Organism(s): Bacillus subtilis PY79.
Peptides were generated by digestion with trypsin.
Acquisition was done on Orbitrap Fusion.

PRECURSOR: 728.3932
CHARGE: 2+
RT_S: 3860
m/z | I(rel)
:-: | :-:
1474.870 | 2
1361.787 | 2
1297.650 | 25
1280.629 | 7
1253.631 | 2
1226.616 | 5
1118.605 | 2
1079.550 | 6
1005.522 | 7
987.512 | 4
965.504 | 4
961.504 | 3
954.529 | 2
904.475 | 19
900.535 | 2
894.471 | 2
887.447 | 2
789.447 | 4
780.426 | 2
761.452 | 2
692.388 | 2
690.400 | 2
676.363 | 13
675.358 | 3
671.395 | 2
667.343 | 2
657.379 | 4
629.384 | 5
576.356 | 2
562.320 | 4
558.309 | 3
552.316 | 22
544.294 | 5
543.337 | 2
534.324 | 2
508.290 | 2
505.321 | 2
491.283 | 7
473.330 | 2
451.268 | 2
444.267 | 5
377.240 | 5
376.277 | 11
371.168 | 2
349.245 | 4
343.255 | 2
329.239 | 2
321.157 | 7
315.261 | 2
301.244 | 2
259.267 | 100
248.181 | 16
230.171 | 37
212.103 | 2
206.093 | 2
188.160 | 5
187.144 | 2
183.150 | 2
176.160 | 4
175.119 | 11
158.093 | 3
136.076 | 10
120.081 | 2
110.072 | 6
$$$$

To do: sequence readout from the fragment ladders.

For precursor m/z 728.3932 and charge 2+: neutral mass 1454.772 Da.

y series, C-terminal end first, starting from the mass of water plus a proton (19.018):
y1 175.119: +156.101 = R
y3 451.268: +276.149 = a gap that could be L/I + Y
y4 552.316: +101.048 = T
y5 667.343: +115.027 = D
y6 780.426: +113.083 = L/I
y7 894.471: +114.045 = N
y8 965.504: +71.033 = A
y9 1079.550: +114.046 = N
Last y ion to MH+: 376.23 = F with the terminal +229.16

With a proton (1.007) as the starting point, the b ladder from the N-terminus reads:
b1 377.240: +376.233 = F with the terminal +229.16
b2 491.283: +114.043 = N
b3 562.320: +71.037 = A
b4 676.363: +114.043 = N
b5 789.447: +113.084 = L/I
b6 904.475: +115.028 = D
b7 1005.522: +101.047 = T
b8 1118.605: +113.083 = L/I
Difference between MH+ less water and the last b ion: 319.16 = a gap that could be R + Y

Joining the ladders at b 1118.605 and y 175.119: 163.06 = Y

Match = (tmt)-FNANLDTLYR, mass (calc.) = 1454.772 Da. The masses do not tell L from I, so that choice is not read from the ladders.

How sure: very strong, 99%
Annotated peaks: y1 +R 175.119, y3 +LY 451.268, y4 +T 552.316, y5 +D 667.343, y6 +L 780.426, y7 +N 894.471, y8 +A 965.504, y9 +N 1079.550, b1 +(tmt)-F 377.240, b2 +N 491.283, b3 +A 562.320, b4 +N 676.363, b5 +L 789.447, b6 +D 904.475, b7 +T 1005.522, b8 +L 1118.605, y1-NH3 158.093, y2-NH3 321.157, b6-NH3 887.447, b7-H2O 987.512, a1 349.245, a3 534.324, a5 761.452, immonium F 120.081, immonium Y 136.076, whole tag 230.171